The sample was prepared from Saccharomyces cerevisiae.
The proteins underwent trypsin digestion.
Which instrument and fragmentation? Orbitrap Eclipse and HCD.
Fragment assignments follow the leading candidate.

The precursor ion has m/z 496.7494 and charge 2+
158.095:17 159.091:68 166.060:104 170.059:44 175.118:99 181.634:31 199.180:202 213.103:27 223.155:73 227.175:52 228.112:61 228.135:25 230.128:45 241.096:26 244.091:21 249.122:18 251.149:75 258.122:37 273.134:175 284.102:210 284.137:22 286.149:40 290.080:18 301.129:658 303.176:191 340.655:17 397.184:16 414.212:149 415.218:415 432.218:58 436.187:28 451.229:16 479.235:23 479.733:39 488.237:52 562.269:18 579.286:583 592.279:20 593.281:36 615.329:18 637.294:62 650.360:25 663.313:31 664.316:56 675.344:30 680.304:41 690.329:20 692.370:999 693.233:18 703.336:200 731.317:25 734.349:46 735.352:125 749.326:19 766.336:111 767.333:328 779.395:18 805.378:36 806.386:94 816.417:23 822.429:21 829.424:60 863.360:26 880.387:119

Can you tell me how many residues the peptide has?
7 residues long.

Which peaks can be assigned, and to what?
692.370 [y5] | 301.129 [b2] | 579.286 [y4] | 415.218 [y6^2] | 303.176 [y2] | 273.134 [a2] | 414.212 [b3] | 175.118 [y1] | 251.149 [int. HI] | 223.155 [int. HI-28] | 829.424 [y6] | 432.218 [y3] | 488.237 [p-17^2] | 286.149 [y2-17] | 675.344 [y5-17]

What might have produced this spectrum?
YHIFEQR
Match confidence: 0.99
Other contenders: none